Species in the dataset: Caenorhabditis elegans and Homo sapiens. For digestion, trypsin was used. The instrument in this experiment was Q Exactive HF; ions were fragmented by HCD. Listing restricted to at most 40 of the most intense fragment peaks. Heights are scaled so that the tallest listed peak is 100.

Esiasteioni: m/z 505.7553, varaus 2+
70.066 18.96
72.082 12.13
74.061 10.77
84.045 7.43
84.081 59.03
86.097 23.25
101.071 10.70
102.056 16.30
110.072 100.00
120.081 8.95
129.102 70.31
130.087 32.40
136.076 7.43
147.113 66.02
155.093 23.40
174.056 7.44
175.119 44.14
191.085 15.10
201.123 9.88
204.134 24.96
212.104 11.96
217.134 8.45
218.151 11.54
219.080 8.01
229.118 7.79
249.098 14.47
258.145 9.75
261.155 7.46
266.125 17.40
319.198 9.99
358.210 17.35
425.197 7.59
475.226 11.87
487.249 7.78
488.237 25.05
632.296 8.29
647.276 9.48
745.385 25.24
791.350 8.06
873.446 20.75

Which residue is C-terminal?
R (arginine).

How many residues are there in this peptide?
Residue count: 8.

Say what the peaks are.
175.119 y1 +R; 632.296 y5; 745.385 y6 +L; 873.446 y7 +Q; 266.125 b2 +HQ; 249.098 b2-NH3; 84.045 immonium E-H2O; 86.097 immonium L/I; 101.071 immonium Q; 102.056 immonium E; 110.072 immonium H

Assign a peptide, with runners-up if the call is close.
1) HQLEQAER [0.99]

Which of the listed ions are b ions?
b2.

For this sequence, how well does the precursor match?
m/z calculated: 505.7543. Resulting error: +1.9 ppm.

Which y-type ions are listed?
y1, y5, y6 and y7.

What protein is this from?
Macoilin (maco-1, P91193, Caenorhabditis elegans), residues 580 to 587.